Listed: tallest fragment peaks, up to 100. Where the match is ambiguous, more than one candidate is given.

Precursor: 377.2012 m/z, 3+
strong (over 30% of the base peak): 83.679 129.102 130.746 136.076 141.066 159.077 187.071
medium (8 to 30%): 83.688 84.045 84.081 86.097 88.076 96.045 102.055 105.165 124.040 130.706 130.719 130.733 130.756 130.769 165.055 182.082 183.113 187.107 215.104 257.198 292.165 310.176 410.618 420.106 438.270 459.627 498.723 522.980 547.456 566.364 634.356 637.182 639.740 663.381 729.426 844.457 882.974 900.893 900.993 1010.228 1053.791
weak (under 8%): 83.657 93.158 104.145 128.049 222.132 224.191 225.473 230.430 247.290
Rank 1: GEVDYKKKY
Match confidence: secure
Modified residues: none | Elemental formula: C52H80N12O16 | Theoretical neutral mass: 1128.5815 Da | Error: +0.2 ppm | Bond coverage: 7 of 8 | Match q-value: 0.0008 | Protein's organism: Homo sapiens | Precursor neutral mass: 1128.582 Da
Marked peaks: 84.045 imm(E-H2O) | 84.081 imm(K-NH3) | 102.055 imm(E) | 136.076 imm(Y) | 159.077 a2 | 182.082 y1 | 187.071 b2 | 292.165 y2-H2O | 310.176 y2 | 438.270 y3 | 566.364 y4 | 729.426 y5 | 844.457 y6

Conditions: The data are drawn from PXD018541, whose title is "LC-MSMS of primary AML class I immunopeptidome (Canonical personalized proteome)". Sampled organism(s): Homo sapiens. Conditions of this sample: material: leukemic blasts; clinical group: acute myeloid leukemia; extract: MHC class I peptides. No enzymatic digestion preceded the measurement of these peptides. What were the spectra measured on? Q Exactive HF.